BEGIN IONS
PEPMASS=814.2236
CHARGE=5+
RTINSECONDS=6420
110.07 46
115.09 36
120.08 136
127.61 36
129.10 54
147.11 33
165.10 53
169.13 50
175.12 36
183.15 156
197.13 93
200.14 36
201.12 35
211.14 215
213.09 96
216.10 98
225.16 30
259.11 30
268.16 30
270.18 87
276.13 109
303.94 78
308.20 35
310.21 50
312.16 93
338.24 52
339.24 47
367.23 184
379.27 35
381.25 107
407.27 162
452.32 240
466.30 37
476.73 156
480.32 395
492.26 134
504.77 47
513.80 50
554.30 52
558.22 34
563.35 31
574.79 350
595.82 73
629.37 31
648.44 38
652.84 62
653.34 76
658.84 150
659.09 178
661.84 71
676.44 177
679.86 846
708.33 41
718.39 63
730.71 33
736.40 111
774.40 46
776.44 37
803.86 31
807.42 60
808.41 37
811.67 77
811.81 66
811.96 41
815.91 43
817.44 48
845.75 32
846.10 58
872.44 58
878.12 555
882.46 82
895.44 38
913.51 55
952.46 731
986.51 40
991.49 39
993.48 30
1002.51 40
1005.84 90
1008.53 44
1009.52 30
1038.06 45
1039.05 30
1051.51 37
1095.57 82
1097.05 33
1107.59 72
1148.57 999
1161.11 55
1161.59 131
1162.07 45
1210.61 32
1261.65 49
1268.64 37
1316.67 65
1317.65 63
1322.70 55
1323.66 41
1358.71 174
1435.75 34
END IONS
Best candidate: FQQAPHSVLVTNIPDVMDAQELHDILEIHFQKPTR
Chance of being right: 99%
Chemical formula: C182H284N50O54S; Explained intensity: 24%; Backbone bonds with an ion: 17 of 34; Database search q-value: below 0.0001; From protein: Interferon-induced 35 kDa protein homolog (Ifi35, Q9D8C4); Residues: 226-260; Order not fixed by the main ion series: F1-Q2, Q3-V8, T11-N12, A19-L22, H23-E27, Q31-T34
Assigned peaks: 878.12 [y22(3+)], 120.08 [F immonium], 276.13 [b2], 312.16 [internal PDV], 1095.57 [y18(2+)], 653.34 [b12-NH3(2+)], 595.82 [b11-H2O(2+)], 1107.59 [b10], 661.84 [b12(2+)], 1316.67 [y22(2+)], 718.39 [b13(2+)], 652.84 [b12-H2O(2+)], 807.42 [y20(3+)], 913.51 [y7], 1322.70 [b12], 554.30 [b10(2+)], 513.80 [y8(2+)], 817.44 [y13(2+)], 504.77 [b9(2+)], 774.40 [y19(3+)], 110.07 [H immonium], 1038.06 [y17(2+)], 1008.53 [b9], 815.91 [b15-NH3(2+)], 991.49 [b9-NH3], 895.44 [b8], 776.44 [y6], 175.12 [y1], 558.22 [internal PDVMD], 1435.75 [b13], 730.71 [y18(3+)], 845.75 [y21(3+)], 1210.61 [y20(2+)], 629.37 [y5], 259.11 [b2-NH3]
Further peaks fit a co-eluting peptide: VGLPLPVPFSEPGYR (2+, m/z 814.45): 270.18 [b3], 367.23 [b4], 480.32 [b5], 492.26 [y4], 676.44 [b7], 952.46 [y8], 1051.51 [y9], 1148.57 [y10], 1358.71 [y12]

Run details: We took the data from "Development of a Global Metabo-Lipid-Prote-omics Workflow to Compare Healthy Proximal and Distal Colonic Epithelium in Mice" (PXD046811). Origin (species): Mus musculus. The sample: genotype: wild type; health: healthy. Protease: trypsin. Spectra were recorded on Q Exactive HF-X using HCD fragmentation.